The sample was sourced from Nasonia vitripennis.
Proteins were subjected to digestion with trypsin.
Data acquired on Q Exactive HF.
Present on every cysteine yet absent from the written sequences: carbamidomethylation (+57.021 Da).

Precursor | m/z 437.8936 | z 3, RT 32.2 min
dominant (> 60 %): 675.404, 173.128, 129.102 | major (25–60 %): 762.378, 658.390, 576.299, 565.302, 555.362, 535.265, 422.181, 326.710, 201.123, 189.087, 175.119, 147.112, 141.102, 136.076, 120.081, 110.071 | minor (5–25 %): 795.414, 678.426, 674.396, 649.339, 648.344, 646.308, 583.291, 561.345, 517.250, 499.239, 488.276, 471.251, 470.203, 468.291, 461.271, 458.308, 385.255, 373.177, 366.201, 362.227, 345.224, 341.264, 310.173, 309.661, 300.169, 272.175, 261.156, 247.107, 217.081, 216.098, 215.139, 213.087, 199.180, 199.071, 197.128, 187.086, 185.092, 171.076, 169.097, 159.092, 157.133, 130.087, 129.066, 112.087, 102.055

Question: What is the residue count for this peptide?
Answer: A total of 10 residues.

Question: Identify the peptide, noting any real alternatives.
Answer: {"EIHHFLISCR": "very high, 99%"}

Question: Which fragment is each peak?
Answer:
175.119  y1+ +R
422.181  y3+ +SC
535.265  y4+ +I
648.344  y5+ +L
795.414  y6+ +F
517.250  b4+
583.291  y9-NH3++
499.239  b4-H2O+
646.308  b5-H2O+
102.055  a1+
215.139  a2+
461.271  FLIS internal
110.071  Imm-H
112.087  Imm-R-NH3
120.081  Imm-F